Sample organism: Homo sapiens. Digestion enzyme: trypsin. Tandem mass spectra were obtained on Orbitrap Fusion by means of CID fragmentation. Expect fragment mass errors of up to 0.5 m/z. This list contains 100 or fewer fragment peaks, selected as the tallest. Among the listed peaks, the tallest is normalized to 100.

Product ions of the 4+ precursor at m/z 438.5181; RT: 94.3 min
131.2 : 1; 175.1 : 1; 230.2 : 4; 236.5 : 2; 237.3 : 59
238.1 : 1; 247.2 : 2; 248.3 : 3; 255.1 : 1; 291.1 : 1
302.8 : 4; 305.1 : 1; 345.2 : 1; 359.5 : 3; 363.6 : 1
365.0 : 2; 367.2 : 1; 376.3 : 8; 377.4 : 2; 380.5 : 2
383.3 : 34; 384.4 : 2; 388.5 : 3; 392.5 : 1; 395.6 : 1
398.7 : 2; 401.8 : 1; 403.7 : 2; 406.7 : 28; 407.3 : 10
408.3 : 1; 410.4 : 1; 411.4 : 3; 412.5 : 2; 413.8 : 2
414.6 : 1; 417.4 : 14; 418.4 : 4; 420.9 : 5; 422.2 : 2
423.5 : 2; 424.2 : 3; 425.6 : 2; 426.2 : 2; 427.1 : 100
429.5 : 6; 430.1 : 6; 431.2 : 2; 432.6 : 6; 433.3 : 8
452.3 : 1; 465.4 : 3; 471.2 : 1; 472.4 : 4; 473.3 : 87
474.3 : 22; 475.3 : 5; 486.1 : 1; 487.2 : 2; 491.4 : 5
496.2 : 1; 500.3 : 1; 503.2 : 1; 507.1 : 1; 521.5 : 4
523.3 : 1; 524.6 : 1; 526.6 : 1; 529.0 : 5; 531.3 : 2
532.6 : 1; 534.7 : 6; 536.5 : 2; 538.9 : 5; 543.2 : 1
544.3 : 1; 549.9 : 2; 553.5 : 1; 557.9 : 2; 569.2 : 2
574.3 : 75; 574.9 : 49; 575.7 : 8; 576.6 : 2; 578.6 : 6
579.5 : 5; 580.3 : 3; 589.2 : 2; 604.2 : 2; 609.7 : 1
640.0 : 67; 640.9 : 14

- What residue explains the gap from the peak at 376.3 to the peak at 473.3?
  The observed gap, 97.0, agrees with the residue mass of proline (P), 97.1.

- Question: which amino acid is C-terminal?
  Lysine (K)

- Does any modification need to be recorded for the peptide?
  Yes. Modification(s): a TMT 6/10/11-plex tag on the N-terminus, a TMT 6/10/11-plex tag on K3 and a TMT 6/10/11-plex tag on K10.

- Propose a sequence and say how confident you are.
  (tmt)-STK(tmt)PGFAMPK(tmt) (95%)

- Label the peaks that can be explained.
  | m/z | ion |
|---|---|
| 237.3 | y2 2+ |
| 376.3 | y1 |
| 377.4 | y1 13C |
| 473.3 | y2 |
| 474.3 | y2 13C |
| 574.3 | b7 2+ |
| 604.2 | y3 |
| 640.0 | b8 2+ |

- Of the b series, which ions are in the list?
  b7 and b8.